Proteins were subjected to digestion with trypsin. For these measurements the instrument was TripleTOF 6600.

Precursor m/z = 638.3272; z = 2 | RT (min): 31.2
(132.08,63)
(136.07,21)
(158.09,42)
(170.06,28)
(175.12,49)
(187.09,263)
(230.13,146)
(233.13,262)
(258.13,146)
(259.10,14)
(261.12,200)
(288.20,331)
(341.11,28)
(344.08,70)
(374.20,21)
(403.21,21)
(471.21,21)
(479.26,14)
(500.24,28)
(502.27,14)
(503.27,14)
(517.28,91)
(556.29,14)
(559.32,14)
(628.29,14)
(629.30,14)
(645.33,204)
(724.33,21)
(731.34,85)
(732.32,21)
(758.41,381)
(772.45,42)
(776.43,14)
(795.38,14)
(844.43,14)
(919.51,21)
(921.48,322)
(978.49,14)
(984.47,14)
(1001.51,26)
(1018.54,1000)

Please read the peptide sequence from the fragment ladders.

The precursor ion (m/z 638.3272, charge 2+) has a neutral mass of 1274.640 Da.

y ions: C-terminus first, starting mass water plus a proton (19.018):
y1 175.12: +156.10 = R
y2 288.20: +113.08 = L/I
y4 517.28: +229.08 = a gap, perhaps D + N
y5 645.33: +128.05 = Q
y6 758.41: +113.08 = L/I
y7 921.48: +163.07 = Y
y8 1018.54: +97.06 = P
Step from the last y ion to MH+: 257.11 = a gap, perhaps A + W, or E + Q

That gives [gap 257.11]PYLQ[gap 229.08]LR; these steps do not settle the rest. Mass does not tell L from I, so L stands for either.

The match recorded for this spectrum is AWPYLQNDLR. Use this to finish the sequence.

257.11 = AW (calculated 257.116)
229.08 = ND (calculated 229.070)
Whole peptide: calculated 1274.641 Da, measured 1274.640.

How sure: high
Marked peaks: y8 = 1018.54 | y6 = 758.41 | y2 = 288.20 | y7 = 921.48 | internal-PY-CO = 233.13 | y5 = 645.33 | internal-PY = 261.12 | a2 = 230.13 | b2 = 258.13 | y4 = 517.28 | internal-PYLQND = 731.34 | y1 = 175.12 | y1-NH3 = 158.09 | b4-H2O = 500.24 | y8-NH3 = 1001.51 | Imm-Y = 136.07